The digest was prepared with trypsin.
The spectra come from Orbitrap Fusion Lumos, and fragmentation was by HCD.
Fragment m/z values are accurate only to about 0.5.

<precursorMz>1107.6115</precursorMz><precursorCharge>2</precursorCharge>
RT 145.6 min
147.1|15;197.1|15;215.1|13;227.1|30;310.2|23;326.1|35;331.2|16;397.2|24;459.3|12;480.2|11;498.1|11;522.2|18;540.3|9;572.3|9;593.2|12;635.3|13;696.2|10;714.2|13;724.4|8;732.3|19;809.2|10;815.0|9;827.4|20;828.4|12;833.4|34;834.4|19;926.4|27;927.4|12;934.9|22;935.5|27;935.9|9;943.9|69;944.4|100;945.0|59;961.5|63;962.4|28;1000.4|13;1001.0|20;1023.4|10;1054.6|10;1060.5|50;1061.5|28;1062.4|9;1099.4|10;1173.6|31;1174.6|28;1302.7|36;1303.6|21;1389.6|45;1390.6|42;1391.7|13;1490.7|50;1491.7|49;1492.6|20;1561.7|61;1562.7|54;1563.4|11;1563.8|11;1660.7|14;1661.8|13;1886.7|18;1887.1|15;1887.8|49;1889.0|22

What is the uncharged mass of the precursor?
Result 2213.208 Da; calc: (m/z − 1.00728) × 2.

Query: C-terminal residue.
Lysine, written K.

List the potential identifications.
ITIPEVATSELVQTC[Carbamidomethyl]LQAIK
P(correct): 0.99

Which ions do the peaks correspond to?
[(147.1, "y1"), (331.2, "y3"), (459.3, "y4"), (572.3, "y5"), (732.3, "y6"), (833.4, "y7"), (961.5, "y8"), (1060.5, "y9"), (1173.6, "y10"), (1302.7, "y11"), (1389.6, "y12"), (1490.7, "y13"), (1561.7, "y14"), (1660.7, "y15"), (1887.1, "y17"), (943.9, "y17^2"), (1001.0, "y18^2"), (215.1, "b2"), (724.4, "b7"), (934.9, "y17-H2O^2"), (197.1, "b2-H2O"), (310.2, "b3-H2O"), (635.3, "b6-H2O"), (1023.4, "b10-H2O"), (397.2, "a4"), (834.4, "y7 M+1"), (962.4, "y8 M+1"), (1061.5, "y9 M+1"), (1174.6, "y10 M+1"), (1303.6, "y11 M+1"), (1390.6, "y12 M+1"), (1491.7, "y13 M+1"), (1562.7, "y14 M+1"), (1661.8, "y15 M+1")]